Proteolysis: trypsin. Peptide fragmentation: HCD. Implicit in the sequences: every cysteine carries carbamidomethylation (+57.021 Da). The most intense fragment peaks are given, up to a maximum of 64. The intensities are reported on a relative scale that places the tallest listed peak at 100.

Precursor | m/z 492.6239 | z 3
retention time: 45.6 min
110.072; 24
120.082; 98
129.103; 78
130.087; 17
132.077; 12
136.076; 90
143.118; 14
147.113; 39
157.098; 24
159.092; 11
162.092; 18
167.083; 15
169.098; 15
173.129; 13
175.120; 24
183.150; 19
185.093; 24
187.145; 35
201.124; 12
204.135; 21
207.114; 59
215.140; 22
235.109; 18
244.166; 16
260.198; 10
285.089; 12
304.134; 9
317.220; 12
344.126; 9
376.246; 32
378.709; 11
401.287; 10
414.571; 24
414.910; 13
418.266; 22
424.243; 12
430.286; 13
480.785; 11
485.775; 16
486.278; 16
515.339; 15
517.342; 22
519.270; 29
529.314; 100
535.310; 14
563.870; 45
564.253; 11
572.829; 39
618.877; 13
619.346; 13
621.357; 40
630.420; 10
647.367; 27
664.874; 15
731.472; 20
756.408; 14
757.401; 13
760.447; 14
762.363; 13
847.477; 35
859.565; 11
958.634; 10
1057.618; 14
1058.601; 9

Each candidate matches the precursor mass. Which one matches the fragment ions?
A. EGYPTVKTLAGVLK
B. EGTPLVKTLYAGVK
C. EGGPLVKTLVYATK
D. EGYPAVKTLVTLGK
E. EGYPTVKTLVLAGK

D = EGYPAVKTLVTLGK. Matching the b and y ions to the spectrum gives 5 for A, 1 for B, 1 for C, 13 for D and 5 for E.

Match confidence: 99%
Annotation: 129.103 [y1-H2O] | 130.087 [y1-NH3] | 136.076 [Y immonium] | 147.113 [y1] | 201.124 [y4-NH3^2] | 204.135 [y2] | 317.220 [y3] | 376.246 [y11^3] | 418.266 [y4] | 430.286 [y8^2] | 515.339 [y10^2] | 517.342 [y5] | 563.870 [y11^2] | 630.420 [y6] | 731.472 [y7] | 859.565 [y8] | 958.634 [y9] | 1058.601 [b10]